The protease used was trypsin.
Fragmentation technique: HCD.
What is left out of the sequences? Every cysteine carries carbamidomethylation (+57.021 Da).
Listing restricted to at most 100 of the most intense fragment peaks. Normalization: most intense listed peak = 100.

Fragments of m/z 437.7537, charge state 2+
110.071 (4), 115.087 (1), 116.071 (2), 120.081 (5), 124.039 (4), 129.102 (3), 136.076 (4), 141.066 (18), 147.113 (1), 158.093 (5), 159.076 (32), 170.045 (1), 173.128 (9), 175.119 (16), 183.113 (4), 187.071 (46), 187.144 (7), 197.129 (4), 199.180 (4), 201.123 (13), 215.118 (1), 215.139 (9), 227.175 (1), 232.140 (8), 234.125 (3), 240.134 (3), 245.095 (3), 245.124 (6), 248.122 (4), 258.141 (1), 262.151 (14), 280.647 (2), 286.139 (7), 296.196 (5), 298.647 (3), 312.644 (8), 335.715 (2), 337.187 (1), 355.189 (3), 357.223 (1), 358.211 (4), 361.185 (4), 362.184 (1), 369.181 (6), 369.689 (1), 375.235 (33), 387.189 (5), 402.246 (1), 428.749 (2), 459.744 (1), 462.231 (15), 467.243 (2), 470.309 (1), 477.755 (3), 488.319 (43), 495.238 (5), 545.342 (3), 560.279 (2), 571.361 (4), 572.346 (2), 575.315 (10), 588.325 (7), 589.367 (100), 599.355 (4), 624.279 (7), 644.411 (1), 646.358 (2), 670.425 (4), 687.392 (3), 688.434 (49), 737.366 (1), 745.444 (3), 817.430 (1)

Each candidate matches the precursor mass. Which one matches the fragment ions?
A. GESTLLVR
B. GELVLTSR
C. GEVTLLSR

C (GEVTLLSR).

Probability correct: 99%
Annotated peaks:
589.367  y5
688.434  y6
187.071  b2
488.319  y4
375.235  y3
159.076  a2
175.119  y1
262.151  y2
201.123  int. VT
173.128  int. VT-CO
215.139  int. TL
187.144  int. TL-CO
286.139  b3
369.181  b4-H2O
245.124  y2-NH3
158.093  y1-NH3
387.189  b4
197.129  int. TL-H2O
358.211  y3-NH3
670.425  y6-H2O
183.113  int. VT-H2O
571.361  y5-H2O
199.180  int. LL-CO
428.749  prec-H2O²⁺
335.715  y6-H2O²⁺
258.141  a3
357.223  y3-H2O
470.309  y4-H2O
227.175  int. LL